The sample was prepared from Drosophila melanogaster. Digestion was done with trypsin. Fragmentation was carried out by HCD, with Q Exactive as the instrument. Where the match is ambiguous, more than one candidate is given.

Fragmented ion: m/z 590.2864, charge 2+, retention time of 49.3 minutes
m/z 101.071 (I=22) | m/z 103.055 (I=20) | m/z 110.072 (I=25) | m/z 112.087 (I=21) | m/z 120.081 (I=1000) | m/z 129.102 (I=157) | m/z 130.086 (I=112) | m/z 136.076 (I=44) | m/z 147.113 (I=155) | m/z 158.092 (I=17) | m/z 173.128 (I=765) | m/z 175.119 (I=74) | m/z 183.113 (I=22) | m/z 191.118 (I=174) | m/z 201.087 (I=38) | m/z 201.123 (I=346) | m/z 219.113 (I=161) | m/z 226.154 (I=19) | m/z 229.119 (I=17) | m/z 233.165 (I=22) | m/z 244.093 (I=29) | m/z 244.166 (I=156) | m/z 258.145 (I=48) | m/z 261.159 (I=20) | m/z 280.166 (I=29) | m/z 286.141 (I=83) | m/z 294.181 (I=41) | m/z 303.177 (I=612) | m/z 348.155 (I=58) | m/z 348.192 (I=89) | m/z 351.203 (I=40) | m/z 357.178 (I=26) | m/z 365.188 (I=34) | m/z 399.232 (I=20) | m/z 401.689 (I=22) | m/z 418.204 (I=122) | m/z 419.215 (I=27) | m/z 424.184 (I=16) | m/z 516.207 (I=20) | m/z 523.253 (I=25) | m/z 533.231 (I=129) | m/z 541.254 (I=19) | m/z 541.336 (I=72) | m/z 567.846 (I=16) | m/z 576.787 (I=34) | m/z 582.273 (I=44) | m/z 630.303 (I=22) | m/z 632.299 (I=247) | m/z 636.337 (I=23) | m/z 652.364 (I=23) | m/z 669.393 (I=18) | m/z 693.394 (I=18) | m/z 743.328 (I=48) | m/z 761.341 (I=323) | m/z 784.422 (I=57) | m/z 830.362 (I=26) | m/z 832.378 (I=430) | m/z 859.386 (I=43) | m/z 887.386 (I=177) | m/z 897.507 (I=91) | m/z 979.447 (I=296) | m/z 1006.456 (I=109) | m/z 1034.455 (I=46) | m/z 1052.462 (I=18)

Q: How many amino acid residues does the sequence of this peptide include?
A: It contains 10 residues.

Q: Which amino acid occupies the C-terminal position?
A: Arginine (R).

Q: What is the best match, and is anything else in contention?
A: SLFAEVDDQR
Chance of being right: 0.99

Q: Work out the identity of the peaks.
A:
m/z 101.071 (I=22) imm(Q) | m/z 103.055 (I=20) ? | m/z 110.072 (I=25) ? | m/z 112.087 (I=21) imm(R-NH3) | m/z 120.081 (I=1000) imm(F) | m/z 129.102 (I=157) ? | m/z 130.086 (I=112) ? | m/z 136.076 (I=44) ? | m/z 147.113 (I=155) ? | m/z 158.092 (I=17) y(1)-NH3+ | m/z 173.128 (I=765) a(2)+ | m/z 175.119 (I=74) y(1)+ | m/z 183.113 (I=22) b(2)-H2O+ | m/z 191.118 (I=174) internal FA-CO | m/z 201.087 (I=38) internal AE | m/z 201.123 (I=346) b(2)+ | m/z 219.113 (I=161) internal FA | m/z 226.154 (I=19) ? | m/z 229.119 (I=17) internal EV | m/z 233.165 (I=22) internal LF-CO | m/z 244.093 (I=29) internal DQ | m/z 244.166 (I=156) ? | m/z 258.145 (I=48) ? | m/z 261.159 (I=20) internal LF | m/z 280.166 (I=29) ? | m/z 286.141 (I=83) ? | m/z 294.181 (I=41) ? | m/z 303.177 (I=612) y(2)+ | m/z 348.155 (I=58) internal FAE | m/z 348.192 (I=89) b(3)+ | m/z 351.203 (I=40) ? | m/z 357.178 (I=26) ? | m/z 365.188 (I=34) ? | m/z 399.232 (I=20) ? | m/z 401.689 (I=22) ? | m/z 418.204 (I=122) y(3)+ | m/z 419.215 (I=27) ? | m/z 424.184 (I=16) ? | m/z 516.207 (I=20) y(4)-NH3+ | m/z 523.253 (I=25) ? | m/z 533.231 (I=129) y(4)+ | m/z 541.254 (I=19) ? | m/z 541.336 (I=72) ? | m/z 567.846 (I=16) ? | m/z 576.787 (I=34) ? | m/z 582.273 (I=44) ? | m/z 630.303 (I=22) ? | m/z 632.299 (I=247) y(5)+ | m/z 636.337 (I=23) ? | m/z 652.364 (I=23) ? | m/z 669.393 (I=18) ? | m/z 693.394 (I=18) ? | m/z 743.328 (I=48) y(6)-H2O+ | m/z 761.341 (I=323) y(6)+ | m/z 784.422 (I=57) ? | m/z 830.362 (I=26) ? | m/z 832.378 (I=430) y(7)+ | m/z 859.386 (I=43) b(8)-H2O+ | m/z 887.386 (I=177) ? | m/z 897.507 (I=91) ? | m/z 979.447 (I=296) y(8)+ | m/z 1006.456 (I=109) ? | m/z 1034.455 (I=46) ? | m/z 1052.462 (I=18) ?

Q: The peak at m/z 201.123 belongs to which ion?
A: You are looking at b(2)+ at m/z 201.123, which corresponds to the first 2 residues (SL), charge 1+.